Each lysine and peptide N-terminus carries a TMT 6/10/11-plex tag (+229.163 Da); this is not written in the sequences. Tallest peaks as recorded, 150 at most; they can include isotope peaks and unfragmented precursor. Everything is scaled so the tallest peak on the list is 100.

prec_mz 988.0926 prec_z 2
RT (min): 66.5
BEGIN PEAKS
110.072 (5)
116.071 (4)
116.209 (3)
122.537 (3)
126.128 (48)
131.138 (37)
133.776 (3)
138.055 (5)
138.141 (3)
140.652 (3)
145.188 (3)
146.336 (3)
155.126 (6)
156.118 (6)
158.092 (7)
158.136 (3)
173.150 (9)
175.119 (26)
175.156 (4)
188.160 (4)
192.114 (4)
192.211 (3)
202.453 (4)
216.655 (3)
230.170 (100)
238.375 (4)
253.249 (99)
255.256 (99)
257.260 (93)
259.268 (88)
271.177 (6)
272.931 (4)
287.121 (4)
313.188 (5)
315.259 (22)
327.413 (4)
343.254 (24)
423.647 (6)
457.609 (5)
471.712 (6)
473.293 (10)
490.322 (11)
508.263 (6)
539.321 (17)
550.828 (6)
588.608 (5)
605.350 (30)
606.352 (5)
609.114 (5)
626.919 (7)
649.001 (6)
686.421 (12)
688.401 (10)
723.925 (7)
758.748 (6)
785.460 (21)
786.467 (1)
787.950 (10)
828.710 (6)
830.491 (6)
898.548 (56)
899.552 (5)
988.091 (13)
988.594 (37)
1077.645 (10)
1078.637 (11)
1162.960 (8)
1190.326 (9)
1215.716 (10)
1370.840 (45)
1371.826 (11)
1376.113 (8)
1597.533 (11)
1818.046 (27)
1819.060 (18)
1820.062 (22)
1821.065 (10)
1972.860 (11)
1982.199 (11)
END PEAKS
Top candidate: IFDKDIGQAAGLLR
ID confidence: 99%
Lower-ranked matches: none
Mods: only the fixed ones; Molecular formula: C84[13C]8H153N21[15N]2O24; Calculated mass: 1974.1668 Da; Precursor error: +2.0 ppm; Share of listed intensity explained: 39%; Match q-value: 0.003; Protein: Peroxidase (KIW84_065152, A0A9D4WDI6); Position in protein: 59-72; Protein's organism: Pisum sativum; Measured neutral mass: 1974.171 Da; Stretches of unproven order: K4-D5, G7-Q8, A10-G11
Peak annotations:
- whole tag, 230.170
- y9, 898.548
- reporter, 126.128
- y11, 1370.840
- reporter, 131.138
- b3, 605.350
- y1, 175.119
- b1, 343.254
- a1, 315.259
- y8, 785.460
- precursor++, 988.091
- b2, 490.322
- b11++, 787.950
- b5, 1077.645
- b8++, 688.401
- y1-NH3, 158.092
- b9++, 723.925
- y2-NH3, 271.177
- b3 iso1, 606.352
- y9 iso1, 899.552
- internal AAGL, 313.188
- y8 iso1, 786.467

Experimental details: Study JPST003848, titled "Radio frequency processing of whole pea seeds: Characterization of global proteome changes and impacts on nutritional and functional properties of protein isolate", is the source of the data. Taxon: Lathyrus oleraceus subsp. oleraceus. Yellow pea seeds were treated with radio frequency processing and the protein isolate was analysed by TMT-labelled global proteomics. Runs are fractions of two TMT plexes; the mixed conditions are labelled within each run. Recorded for this sample: material: seed protein isolate. Digested with trypsin. MS instrument: Q Exactive.